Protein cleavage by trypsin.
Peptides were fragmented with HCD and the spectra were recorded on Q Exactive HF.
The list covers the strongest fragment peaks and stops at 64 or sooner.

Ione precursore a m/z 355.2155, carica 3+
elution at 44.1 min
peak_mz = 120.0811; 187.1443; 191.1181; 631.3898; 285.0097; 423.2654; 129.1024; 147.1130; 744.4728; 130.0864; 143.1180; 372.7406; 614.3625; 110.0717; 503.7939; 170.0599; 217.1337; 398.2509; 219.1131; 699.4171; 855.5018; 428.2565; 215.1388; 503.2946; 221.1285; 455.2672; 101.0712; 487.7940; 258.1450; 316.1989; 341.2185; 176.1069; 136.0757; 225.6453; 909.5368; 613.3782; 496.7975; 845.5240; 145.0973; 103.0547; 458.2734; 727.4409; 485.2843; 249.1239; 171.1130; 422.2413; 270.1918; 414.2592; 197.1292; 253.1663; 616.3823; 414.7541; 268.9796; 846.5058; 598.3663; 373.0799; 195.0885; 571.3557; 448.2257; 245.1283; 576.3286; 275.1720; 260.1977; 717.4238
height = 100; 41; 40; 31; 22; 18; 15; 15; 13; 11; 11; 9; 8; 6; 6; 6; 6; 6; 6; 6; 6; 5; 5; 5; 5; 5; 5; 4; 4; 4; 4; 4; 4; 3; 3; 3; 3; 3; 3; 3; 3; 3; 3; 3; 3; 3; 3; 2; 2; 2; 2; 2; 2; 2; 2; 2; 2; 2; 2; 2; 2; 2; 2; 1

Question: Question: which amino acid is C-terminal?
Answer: That is lysine (K).

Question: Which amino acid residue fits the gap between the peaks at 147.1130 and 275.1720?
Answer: With a residue mass of 128.0586, glutamine (Q) matches the gap of 128.0590.

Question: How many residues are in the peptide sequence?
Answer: The peptide has 9 residues.

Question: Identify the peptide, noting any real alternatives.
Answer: AFTLSRIQK, probability 0.99

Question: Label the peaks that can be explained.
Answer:
101.0712,immonium Q
120.0811,immonium F
129.1024,y1-H2O
130.0864,y1-NH3
147.1130,y1
187.1443,int TL-CO
191.1181,a2
197.1292,int TL-H2O
215.1388,int TL
219.1131,b2
221.1285,int FT-CO
249.1239,int FT
258.1450,y2-NH3
270.1918,int RI
275.1720,y2
316.1989,y5++
372.7406,y6++
398.2509,int RIQ
414.2592,y7-H2O++
414.7541,y7-NH3++
423.2654,y7++
458.2734,int TLSR
485.2843,int SRIQ
487.7940,y8-H2O++
496.7975,y8++
613.3782,y5-H2O
614.3625,y5-NH3
631.3898,y5
727.4409,y6-NH3
744.4728,y6
845.5240,y7